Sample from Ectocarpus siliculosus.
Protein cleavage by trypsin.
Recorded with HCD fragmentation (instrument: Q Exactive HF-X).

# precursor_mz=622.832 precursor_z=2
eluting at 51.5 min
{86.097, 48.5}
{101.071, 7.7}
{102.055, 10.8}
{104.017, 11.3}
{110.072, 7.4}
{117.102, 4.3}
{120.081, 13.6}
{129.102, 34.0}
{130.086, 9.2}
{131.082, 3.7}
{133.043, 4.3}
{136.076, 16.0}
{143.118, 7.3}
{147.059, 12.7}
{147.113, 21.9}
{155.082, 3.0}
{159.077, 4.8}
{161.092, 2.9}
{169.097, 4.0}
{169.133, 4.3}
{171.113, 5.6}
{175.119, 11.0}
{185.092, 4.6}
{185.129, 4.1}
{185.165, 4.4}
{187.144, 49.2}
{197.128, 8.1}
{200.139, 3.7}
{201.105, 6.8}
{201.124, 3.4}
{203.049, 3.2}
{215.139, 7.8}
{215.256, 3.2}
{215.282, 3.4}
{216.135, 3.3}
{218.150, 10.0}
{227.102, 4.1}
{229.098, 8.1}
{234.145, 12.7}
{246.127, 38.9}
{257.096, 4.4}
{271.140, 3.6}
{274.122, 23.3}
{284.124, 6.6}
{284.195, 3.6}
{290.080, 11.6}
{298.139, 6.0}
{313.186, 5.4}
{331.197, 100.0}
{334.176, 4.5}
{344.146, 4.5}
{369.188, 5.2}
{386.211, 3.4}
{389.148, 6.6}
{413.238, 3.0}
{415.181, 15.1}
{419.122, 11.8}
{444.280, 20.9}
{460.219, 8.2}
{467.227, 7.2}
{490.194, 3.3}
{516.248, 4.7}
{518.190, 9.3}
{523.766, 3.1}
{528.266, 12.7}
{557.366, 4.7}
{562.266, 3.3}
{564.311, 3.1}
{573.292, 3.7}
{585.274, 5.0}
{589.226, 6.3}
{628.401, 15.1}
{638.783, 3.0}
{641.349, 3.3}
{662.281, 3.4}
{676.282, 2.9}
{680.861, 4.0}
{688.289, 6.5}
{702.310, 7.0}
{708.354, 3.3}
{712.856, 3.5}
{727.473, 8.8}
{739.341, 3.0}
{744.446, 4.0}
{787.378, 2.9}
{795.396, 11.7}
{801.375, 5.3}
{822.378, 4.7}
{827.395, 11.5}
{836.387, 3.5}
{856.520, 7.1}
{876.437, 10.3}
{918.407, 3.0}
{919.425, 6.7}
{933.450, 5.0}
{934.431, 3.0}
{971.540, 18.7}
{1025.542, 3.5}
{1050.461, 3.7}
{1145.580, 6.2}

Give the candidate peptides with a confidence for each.
VC[Propionamide]DEVAIIPSK - 0.90

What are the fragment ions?
86.097 [L/I immonium], 102.055 [E immonium], 129.102 [y1-H2O], 130.086 [y1-NH3], 143.118 [internal VA-CO], 147.113 [y1], 171.113 [internal VA], 185.092 [internal PS], 185.129 [internal AI], 216.135 [y2-H2O], 234.145 [y2], 246.127 [a2], 274.122 [b2], 284.195 [internal VAI], 290.080 [internal C[Propionamide]D], 313.186 [y3-H2O], 331.197 [y3], 344.146 [internal DEV], 389.148 [b3], 413.238 [internal EVAI], 415.181 [internal DEVA], 419.122 [internal C[Propionamide]DE], 444.280 [y4], 490.194 [a4], 518.190 [b4], 557.366 [y5], 573.292 [y10(2+)], 628.401 [y6], 688.289 [b6], 727.473 [y7], 801.375 [b7], 856.520 [y8], 971.540 [y9], 1145.580 [y10]